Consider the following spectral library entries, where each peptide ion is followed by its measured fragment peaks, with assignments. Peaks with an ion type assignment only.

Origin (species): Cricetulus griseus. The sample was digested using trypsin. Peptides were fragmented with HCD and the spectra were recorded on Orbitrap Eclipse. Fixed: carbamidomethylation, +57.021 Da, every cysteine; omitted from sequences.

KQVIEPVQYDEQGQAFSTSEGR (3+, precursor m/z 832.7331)
228.133 84 int(QV)
232.140 218 y2
245.076 93 int(DE)
279.097 83 int(YD)
325.187 220 int(PVQ)
356.229 121 b3
361.182 85 y3
407.155 115 int(QYD)
408.142 83 int(YDE)
448.213 200 y4
469.313 267 b4
536.200 113 int(QYDE)
549.260 245 y5
575.266 97 y11-H2O²⁺
598.354 767 b5
603.278 123 int(PVQYD)
636.293 880 y6
732.317 109 int(PVQYDE)
783.360 999 y7
794.477 413 b7
854.397 984 y8
857.425 98 b15²⁺
922.533 376 b8
949.922 84 y17²⁺
965.430 81 y9-NH3
982.452 246 y9
1022.454 96 y10-NH3
1039.477 874 y10
1085.600 170 b9
1150.510 94 y11-NH3
1167.531 247 y11
1200.625 165 b10
1296.590 107 y12
1329.659 149 b11
1411.597 167 y13
1574.667 120 y14
ID confidence: 0.99

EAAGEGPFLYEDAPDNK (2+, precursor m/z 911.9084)
173.092 148 a2
183.076 131 b2-H2O
187.071 336 int(GE)
201.087 279 b2
244.093 205 int(GEG)
254.113 191 b3-H2O
258.107 212 int(AGE)
261.155 258 y2
311.135 210 b4-H2O
440.179 144 b5-H2O
456.211 166 y4-NH3
473.234 999 y4
497.201 136 b6-H2O
544.271 586 y5
654.808 227 y11²⁺
659.296 312 y6
788.343 502 y7
951.402 934 y8
1064.483 358 y9
1308.613 530 y11
1365.630 779 y12
1551.707 205 y14
ID confidence: 0.99

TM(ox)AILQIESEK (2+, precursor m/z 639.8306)
147.112 668 y1
185.092 290 b2-CH4SO
249.090 553 b2
320.126 416 b3
733.367 256 y6
846.454 748 y7
959.546 378 y8
1030.574 999 y9
ID confidence: 0.99

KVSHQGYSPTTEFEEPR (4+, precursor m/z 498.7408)
175.119 330 y1
255.147 143 y2-NH3
272.171 999 y2
339.164 150 y5²⁺
401.216 294 y3
435.219 210 b8-H2O²⁺
435.713 162 b8-NH3²⁺
444.219 453 b8²⁺
492.748 134 b9²⁺
530.256 644 y4
534.269 274 b10-H2O²⁺
543.272 162 b10²⁺
649.317 137 b12-H2O²⁺
677.325 969 y5
806.371 257 y6
887.441 314 b8
907.413 180 y7
ID confidence: 0.99